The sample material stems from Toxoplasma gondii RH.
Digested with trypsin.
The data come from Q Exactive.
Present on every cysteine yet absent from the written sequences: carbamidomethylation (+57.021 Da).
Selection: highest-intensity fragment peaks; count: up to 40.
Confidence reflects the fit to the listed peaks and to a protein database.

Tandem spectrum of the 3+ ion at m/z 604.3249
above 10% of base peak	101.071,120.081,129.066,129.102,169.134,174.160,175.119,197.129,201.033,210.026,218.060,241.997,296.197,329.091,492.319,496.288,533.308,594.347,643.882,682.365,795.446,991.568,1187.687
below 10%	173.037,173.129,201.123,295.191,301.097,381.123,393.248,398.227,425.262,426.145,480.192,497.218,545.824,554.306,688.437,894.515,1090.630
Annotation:
ion	m/z
imm(Q)	101.071
internal-PV-CO	169.134
y1	175.119
internal-PV	197.129
b2	218.060
internal-PVV	296.197
a3	301.097
b3	329.091
internal-PVVP	393.248
y6++	398.227
y3	425.262
b4	426.145
internal-PVVPV	492.319
y8++	496.288
y9++	545.824
y4	554.306
y10++	594.347
y11++	643.882
y5	682.365
y6	795.446
y7	894.515
y8	991.568
y9	1090.630
y10	1187.687
ID: CGQ[Ammonia-loss]PVVPVPVIQEIHR (more likely than not, 75%); another sequence or form (less likely, 25%)
Neutral mass: 1809.953 Da